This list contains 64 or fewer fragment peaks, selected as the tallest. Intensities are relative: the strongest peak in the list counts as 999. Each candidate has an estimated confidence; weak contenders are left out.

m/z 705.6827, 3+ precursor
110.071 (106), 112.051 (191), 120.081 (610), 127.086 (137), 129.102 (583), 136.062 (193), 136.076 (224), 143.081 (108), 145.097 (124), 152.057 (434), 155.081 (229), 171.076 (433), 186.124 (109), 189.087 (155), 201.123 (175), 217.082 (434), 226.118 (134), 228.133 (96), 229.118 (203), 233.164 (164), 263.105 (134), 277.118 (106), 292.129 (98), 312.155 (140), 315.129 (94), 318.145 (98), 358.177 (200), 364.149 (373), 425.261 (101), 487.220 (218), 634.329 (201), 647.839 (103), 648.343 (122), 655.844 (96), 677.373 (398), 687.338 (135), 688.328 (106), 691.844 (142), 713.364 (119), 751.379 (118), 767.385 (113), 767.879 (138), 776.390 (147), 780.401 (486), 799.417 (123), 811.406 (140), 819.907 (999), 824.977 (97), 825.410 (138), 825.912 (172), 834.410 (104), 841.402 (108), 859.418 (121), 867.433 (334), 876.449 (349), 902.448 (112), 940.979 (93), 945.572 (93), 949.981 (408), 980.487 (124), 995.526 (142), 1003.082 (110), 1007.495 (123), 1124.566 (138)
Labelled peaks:
425.261	y3 +IRH
780.401	y6 +PEE
867.433	y7 +S
995.526	y8 +K
1124.566	y9 +E
647.839	y11++ +GL
776.390	y13++ +QE
819.907	y14++ +S
876.449	y15++ +L
949.981	y16++ +F
1007.495	y17++ +D
217.082	b2 +TD
364.149	b3 +F
980.487	b17++
767.385	y13-H2O++
767.879	y13-NH3++
940.979	y16-H2O++
189.087	a2
201.123	int LS
263.105	int DF
315.129	int QEG
110.071	imm H
120.081	imm F
648.343	y11++ iso1
Best hit: TDFLSQEGLEKSPEEIRH [very high, 99%]
PTMs: none | Chemical formula: C91H143N25O33 | Monoisotopic mass: 2114.0280 Da | Explained intensity: 47% | Protein: 3-mercaptopyruvate sulfurtransferase (MPST, P25325) | Protein positions: 214-231 | Species: Homo sapiens | Neutral mass: 2114.026 Da | Stretches of unproven order: Q6-E7, G8-L9, P13-E15, I16-R17

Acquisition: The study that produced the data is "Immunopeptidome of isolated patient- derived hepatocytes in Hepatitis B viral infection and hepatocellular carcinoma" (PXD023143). The sample comes from Homo sapiens. The sample: extract: HLA-I bound peptides (immunoprecipitation). Proteolytic digestion was not part of the sample preparation. Tandem mass spectra were obtained on Orbitrap Fusion Lumos by means of HCD fragmentation.